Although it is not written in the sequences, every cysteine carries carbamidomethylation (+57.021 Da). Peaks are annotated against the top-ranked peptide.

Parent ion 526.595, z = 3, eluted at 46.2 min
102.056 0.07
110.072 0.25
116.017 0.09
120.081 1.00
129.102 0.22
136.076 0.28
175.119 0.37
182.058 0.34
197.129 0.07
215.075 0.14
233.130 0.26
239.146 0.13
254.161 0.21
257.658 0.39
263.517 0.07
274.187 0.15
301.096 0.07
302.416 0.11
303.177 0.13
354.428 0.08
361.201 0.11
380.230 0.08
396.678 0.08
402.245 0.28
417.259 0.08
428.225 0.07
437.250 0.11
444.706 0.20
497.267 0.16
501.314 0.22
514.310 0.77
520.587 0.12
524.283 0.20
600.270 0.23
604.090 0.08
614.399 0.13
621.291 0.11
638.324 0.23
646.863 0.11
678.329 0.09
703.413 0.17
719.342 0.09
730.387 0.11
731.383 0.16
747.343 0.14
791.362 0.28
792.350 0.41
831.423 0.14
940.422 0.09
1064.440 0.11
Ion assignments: 175.119 y_1 +R | 417.259 y_3 +NK | 514.310 y_4 +P | 257.658 y_4++ | 730.387 y_6 +TD | 831.423 y_7 +T | 254.161 b_2 +RP | 600.270 b_4 +WC | 747.343 b_5 +F | 719.342 a_5 | 520.587 parent-H2O+++ | 120.081 imm(F)
Shortlist: {"RPWCFTTDPNKR": "99%"}
Molecular formula: C69H104N22O19S
Calculated mass: 1576.7569 Da
Matched intensity: 38%
Protein: Plasminogen (PLG, P00747)
Position in protein: 242-253
Protein's organism: Homo sapiens
Order not fixed by the main ion series: R1-P2, W3-C4, T7-D8, N10-K11

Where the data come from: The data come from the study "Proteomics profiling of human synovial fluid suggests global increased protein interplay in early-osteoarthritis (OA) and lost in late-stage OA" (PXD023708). Taxonomy: Homo sapiens. Conditions of this sample: material: synovial fluid; clinical group: knee osteoarthritis. Enzyme: trypsin. Measured on Q Exactive HF-X (HCD).